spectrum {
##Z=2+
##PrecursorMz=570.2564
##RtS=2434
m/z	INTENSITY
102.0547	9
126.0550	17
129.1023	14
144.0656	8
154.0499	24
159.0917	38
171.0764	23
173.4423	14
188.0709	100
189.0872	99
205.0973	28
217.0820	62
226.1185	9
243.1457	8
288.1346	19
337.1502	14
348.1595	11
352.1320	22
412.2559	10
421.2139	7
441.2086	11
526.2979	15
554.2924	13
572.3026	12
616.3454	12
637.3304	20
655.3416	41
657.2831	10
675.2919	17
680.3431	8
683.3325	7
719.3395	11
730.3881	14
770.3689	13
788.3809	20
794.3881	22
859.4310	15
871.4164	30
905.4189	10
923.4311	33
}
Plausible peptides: {"SEENKSLM[Oxidation]W": "confident"}
PTMs: oxidation on M8
Formula: C48H74N12O18S
Monoisotopic mass: 1138.4965 Da
Matched intensity: 57%
Backbone bonds with an ion: 6 of 8
Species: Homo sapiens
Stretches of unproven order: S1-E2, K5-S6
Ion assignments:
  102.0547 E immonium
  159.0917 W immonium
  189.0872 a2
  205.0973 y1
  217.0820 b2
  243.1457 int NK
  288.1346 y2-CH4SO
  348.1595 int SLM[Oxidation]
  352.1320 y2
  616.3454 y5-CH4SO
  657.2831 b6-H2O
  675.2919 b6
  680.3431 y5
  730.3881 y6-CH4SO
  770.3689 b7-H2O
  788.3809 b7
  794.3881 y6
  859.4310 y7-CH4SO
  871.4164 b8-CH4SO
  905.4189 y7-H2O
  923.4311 y7

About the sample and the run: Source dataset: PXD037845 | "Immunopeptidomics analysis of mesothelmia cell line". The sample was sourced from Homo sapiens. These peptides were analyzed without prior protease digestion. Instrument = Orbitrap Fusion.